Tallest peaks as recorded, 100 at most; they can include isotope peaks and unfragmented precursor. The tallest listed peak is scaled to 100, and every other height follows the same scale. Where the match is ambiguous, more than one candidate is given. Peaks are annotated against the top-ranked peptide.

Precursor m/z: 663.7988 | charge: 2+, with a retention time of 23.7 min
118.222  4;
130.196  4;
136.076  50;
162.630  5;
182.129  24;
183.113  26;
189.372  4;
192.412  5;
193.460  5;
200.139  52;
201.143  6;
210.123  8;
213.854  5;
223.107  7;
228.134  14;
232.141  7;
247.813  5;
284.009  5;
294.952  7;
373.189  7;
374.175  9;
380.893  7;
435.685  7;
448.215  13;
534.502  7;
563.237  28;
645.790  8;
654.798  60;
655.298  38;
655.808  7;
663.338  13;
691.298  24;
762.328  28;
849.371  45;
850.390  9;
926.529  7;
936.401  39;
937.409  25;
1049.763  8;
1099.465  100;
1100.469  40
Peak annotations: [(232.141, "y2"), (448.215, "y4"), (563.237, "y5"), (691.298, "y6"), (762.328, "y7"), (849.371, "y8"), (936.401, "y9"), (1099.465, "y10"), (228.134, "b2"), (210.123, "b2-H2O"), (373.189, "b3-H2O"), (374.175, "b3-NH3"), (200.139, "a2"), (654.798, "prec-H2O 2+"), (136.076, "immonium Y"), (201.143, "a2 M+1"), (655.298, "prec-H2O 2+ M+1"), (937.409, "y9 M+1"), (1100.469, "y10 M+1")]
Interpretation: QVYSSAQDSEGR
Certainty: almost certain, 99%
Modifications: none | Monoisotopic mass: 1325.5848 Da | Matched intensity: 77% | Cleavages seen: 8 of 11 | Protein: Noelin (OLFM1, Q99784) | Residues: 61-72 | Measured neutral mass: 1325.583 Da

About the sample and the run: Biological source: Homo sapiens. Fragmentation: HCD.